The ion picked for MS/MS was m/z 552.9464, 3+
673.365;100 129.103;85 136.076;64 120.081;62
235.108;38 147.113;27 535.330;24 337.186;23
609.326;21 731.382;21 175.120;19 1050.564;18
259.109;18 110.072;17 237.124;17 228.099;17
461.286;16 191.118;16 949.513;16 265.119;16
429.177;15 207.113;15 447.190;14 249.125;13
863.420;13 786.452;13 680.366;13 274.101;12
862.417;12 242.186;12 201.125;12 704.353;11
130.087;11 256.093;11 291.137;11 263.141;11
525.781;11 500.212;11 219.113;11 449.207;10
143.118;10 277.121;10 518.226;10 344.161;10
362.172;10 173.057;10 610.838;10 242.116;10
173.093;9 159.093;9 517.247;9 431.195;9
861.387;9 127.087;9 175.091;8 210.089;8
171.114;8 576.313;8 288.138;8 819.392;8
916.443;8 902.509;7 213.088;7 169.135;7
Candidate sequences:
- DGTYAVTYIPDKTGR - 99%
Calculated mass: 1655.8155 Da | Precursor error: +1.1 ppm | Explained intensity: 31% | Backbone bonds with an ion: 10 of 14 | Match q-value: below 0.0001 | Protein: Filamin-B (FLNB, O75369) | Protein positions: 1573-1587 | Residues the ladder does not order: D1-G2, A5-V6, K12-G14
Annotation:
175.120 y1
461.286 y4
576.313 y5
673.365 y6
337.186 y6++
786.452 y7
949.513 y8
1050.564 y9
525.781 y9++
610.838 y11++
173.057 b2
274.101 b3
256.093 b3-H2O
704.353 b13-H2O++
136.076 imm. Y

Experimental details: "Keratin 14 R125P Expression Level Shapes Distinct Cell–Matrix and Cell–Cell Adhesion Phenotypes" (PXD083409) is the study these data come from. The sample was sourced from Homo sapiens. Digestion enzyme: trypsin. Instrument: Q Exactive HF.